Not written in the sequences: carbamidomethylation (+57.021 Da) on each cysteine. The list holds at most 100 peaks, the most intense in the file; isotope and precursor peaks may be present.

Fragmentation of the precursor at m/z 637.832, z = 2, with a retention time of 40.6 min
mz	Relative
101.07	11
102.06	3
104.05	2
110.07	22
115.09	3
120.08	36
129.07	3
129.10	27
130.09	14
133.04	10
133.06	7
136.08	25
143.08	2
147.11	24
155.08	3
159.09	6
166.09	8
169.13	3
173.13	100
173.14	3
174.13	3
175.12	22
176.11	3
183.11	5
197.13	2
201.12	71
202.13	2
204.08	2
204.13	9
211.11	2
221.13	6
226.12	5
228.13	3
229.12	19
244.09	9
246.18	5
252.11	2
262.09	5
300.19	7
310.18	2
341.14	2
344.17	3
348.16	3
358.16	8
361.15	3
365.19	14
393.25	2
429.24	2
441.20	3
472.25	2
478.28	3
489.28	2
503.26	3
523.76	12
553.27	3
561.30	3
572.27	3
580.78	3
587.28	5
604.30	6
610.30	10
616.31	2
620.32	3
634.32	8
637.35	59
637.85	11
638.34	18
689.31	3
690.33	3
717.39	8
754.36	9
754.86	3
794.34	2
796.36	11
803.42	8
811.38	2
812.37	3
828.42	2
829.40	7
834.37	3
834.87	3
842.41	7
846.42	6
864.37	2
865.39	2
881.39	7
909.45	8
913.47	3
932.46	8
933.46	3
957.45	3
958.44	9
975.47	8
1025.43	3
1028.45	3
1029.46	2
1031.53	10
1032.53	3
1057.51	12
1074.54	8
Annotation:
101.07 → immonium Q
102.06 → immonium E
129.10 → y1-H2O
130.09 → y1-NH3
147.11 → y1
173.13 → a2
174.13 → a2 iso1
183.11 → b2-H2O
201.12 → b2
202.13 → b2 iso1
204.13 → y2
211.11 → internal VE-H2O
229.12 → internal VE
244.09 → internal DQ
300.19 → b3
358.16 → internal VEE
472.25 → y4-NH3
489.28 → y4
587.28 → y5-NH3
604.30 → y5
717.39 → y6
828.42 → y7-H2O
829.40 → y7-NH3
846.42 → y7
957.45 → y8-H2O
958.44 → y8-NH3
975.47 → y8
1057.51 → y9-NH3
1074.54 → y9
Assignment: TVVEELDQR[Deamidated]GK
Match probability: 0.70
Competing matches: TVVEELDQ[Deamidated]RGK, probability 0.30
Localization is not certain.
Protein match: Keratin, type I cytoskeletal 28 (KRT28, Q7Z3Y7) | Observed mass: 1273.649 Da

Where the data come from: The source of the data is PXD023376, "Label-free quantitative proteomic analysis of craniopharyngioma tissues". The sample material stems from Homo sapiens. The sample: material: tumor tissue; clinical group: adamantinomatous craniopharyngioma. Protease used: trypsin. Which instrument and fragmentation? Q Exactive Plus and HCD.